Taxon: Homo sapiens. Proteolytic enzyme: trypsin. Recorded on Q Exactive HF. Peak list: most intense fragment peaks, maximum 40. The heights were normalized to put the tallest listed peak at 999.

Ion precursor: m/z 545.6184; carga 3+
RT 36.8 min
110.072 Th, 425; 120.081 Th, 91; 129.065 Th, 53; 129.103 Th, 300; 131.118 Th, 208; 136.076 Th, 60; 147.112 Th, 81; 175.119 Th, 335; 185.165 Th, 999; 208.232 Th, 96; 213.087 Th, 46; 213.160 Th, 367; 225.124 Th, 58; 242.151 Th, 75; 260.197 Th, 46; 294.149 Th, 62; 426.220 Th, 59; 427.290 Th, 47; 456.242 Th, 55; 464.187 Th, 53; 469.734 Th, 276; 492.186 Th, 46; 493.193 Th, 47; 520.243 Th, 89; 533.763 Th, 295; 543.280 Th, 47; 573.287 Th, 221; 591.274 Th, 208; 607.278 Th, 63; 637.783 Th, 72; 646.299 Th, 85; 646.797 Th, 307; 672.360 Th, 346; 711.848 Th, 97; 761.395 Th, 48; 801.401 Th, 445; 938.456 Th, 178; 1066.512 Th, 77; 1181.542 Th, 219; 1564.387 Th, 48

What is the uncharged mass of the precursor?
Take the m/z, subtract 1.00728, multiply what remains by 3, and you get 1633.833 Da.

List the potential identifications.
1. IVLQN(+0.98)GAHEVFNHR	almost certain

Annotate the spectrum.
Imm-H 110.072
Imm-F 120.081
int(GA) 129.065
y_1 175.119
a_2 185.165
b_2 213.160
int(LQ) 242.151
y_3 426.220
int(VLQN(+0.98)) 456.242
y_7++ 469.734
y_9++ 533.763
y_4 573.287
y_10++ 591.274
y_11-H2O++ 646.299
y_11-NH3++ 646.797
y_5 672.360
y_12++ 711.848
y_6 801.401
y_7 938.456
y_9 1066.512
y_10 1181.542

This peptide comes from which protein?
Quinone oxidoreductase (CRYZ, Q08257), residues 188 to 201.